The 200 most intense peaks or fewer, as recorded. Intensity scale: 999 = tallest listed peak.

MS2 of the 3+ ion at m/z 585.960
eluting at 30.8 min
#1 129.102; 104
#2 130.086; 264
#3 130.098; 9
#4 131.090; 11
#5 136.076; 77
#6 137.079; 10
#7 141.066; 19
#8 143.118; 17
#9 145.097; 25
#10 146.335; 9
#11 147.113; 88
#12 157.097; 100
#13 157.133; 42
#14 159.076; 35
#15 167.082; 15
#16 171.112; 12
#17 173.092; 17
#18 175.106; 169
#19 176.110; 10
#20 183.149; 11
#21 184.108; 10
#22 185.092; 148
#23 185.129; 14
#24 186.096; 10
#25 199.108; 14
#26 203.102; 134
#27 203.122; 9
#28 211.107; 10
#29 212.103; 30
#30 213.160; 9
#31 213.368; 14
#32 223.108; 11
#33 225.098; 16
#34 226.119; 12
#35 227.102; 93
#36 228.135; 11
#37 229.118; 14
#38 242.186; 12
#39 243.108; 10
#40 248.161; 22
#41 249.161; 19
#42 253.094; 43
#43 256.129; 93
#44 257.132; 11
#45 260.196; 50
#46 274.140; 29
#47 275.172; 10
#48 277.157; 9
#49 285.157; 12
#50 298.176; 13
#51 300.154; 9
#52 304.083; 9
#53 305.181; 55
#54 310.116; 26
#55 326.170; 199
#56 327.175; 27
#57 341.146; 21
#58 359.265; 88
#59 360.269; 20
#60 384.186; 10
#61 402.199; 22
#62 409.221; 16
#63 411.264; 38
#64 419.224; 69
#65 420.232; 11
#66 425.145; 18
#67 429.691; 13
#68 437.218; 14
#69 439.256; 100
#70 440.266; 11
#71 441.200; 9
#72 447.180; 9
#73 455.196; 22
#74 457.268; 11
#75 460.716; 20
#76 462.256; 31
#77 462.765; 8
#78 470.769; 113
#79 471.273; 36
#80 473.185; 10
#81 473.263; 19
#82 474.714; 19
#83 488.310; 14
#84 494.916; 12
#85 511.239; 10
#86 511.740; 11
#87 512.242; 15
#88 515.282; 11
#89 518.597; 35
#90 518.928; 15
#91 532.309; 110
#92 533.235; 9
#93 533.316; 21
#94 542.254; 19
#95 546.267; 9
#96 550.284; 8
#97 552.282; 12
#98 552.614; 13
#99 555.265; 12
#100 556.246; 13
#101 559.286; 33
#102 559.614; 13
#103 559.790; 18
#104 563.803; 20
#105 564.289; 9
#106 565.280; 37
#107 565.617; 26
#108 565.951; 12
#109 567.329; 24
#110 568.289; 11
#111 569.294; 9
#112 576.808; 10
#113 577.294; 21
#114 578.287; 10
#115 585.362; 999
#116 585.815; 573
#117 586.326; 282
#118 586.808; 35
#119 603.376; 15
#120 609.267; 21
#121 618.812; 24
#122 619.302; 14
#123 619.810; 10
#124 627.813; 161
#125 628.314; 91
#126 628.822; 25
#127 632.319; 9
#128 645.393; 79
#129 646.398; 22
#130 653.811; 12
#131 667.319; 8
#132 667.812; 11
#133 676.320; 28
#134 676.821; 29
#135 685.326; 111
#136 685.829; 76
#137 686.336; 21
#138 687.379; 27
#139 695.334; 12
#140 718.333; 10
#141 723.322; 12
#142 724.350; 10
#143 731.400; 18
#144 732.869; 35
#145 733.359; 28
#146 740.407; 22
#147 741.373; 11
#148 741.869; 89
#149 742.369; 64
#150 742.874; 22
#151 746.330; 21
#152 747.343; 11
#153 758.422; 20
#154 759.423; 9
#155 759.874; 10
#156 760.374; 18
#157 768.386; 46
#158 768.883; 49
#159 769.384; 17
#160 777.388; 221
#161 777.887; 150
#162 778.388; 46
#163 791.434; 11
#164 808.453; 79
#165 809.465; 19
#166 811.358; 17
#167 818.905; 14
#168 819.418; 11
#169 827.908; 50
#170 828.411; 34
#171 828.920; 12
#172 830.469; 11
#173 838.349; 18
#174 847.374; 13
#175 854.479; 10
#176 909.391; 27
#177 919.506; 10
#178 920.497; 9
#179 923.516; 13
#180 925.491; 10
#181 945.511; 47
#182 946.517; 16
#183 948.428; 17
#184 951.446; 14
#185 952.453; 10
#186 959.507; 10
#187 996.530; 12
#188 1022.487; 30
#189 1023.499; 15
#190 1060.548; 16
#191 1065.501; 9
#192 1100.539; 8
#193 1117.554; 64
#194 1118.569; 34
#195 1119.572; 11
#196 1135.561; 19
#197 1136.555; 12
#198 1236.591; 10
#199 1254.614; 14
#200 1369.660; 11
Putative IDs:
1. TTAIDHGDHYILNGTK 0.99
Molecular formula: C76H118N22O26; Share of listed intensity explained: 47%; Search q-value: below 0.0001; Residues whose order the peaks leave open: none
Matched peaks:
  129.10 y1-H2O+
  130.09 y1-NH3+
  131.09 y1-NH3+ M+1
  136.08 Y immonium
  137.08 Y immonium M+1
  141.07 int GT-H2O
  145.10 int TA-CO
  147.11 y1+
  157.13 int AI-CO
  159.08 int GT
  173.09 int TA
  175.11 a2+
  176.11 a2+ M+1
  185.09 b2-H2O+
  185.13 int AI
  186.10 b2-H2O+ M+1
  203.10 b2+
  225.10 int DH-CO
  228.14 int LN
  229.12 int ID
  248.16 y2+
  253.09 int DH
  256.13 b3-H2O+
  257.13 b3-H2O+ M+1
  274.14 b3+
  285.16 int LNG
  300.15 int AID
  305.18 y3+
  310.12 int DHG
  402.20 y4-NH3+
  419.22 y4+
  473.26 y8++
  474.71 b9++
  494.92 y13+++
  515.28 y5-NH3+
  518.60 y14+++
  518.93 y14+++ M+1
  532.31 y5+
  533.32 y5+ M+1
  550.28 y10-H2O++
  556.25 b10++
  559.29 y10++
  559.79 y10++ M+1
  618.81 y11-H2O++
  619.30 y11-NH3++
  627.81 y11++
  628.31 y11++ M+1
  645.39 y6+
  646.40 y6+ M+1
  676.32 y12-H2O++
  676.82 y12-NH3++
  685.33 y12++
  685.83 y12++ M+1
  686.34 y12++ M+2
  732.87 y13-H2O++
  733.36 y13-NH3++
  741.87 y13++
  742.37 y13++ M+1
  742.87 y13++ M+2
  768.39 y14-H2O++
  768.88 y14-NH3++
  769.38 y14-NH3++ M+1
  777.39 y14++
  777.89 y14++ M+1
  778.39 y14++ M+2
  791.43 y7-NH3+
  808.45 y7+
  811.36 b8+
  818.91 y15-H2O++
  827.91 y15++
  828.41 y15++ M+1
  828.92 y15++ M+2
  945.51 y8+
  946.52 y8+ M+1
  948.43 b9+
  1060.55 y9+
  1100.54 y10-NH3+
  1117.55 y10+
  1236.59 y11-H2O+
  1254.61 y11+
  1369.66 y12+

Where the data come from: The analysed material came from Maribacter sp. MAR_2009_72. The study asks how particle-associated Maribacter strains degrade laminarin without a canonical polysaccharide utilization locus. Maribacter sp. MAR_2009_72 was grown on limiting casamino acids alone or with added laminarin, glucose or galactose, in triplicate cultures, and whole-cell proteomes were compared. The sample: strain: MAR_2009_72 (DSM 29384); material: cells; medium: HaHa_100V with 0.3 g/L casamino acids; treatment: galactose; dose: 2 g/L; time: harvest at OD600 0.25. The digesting enzyme was trypsin. Fragmentation by HCD; spectra measured on Q Exactive HF.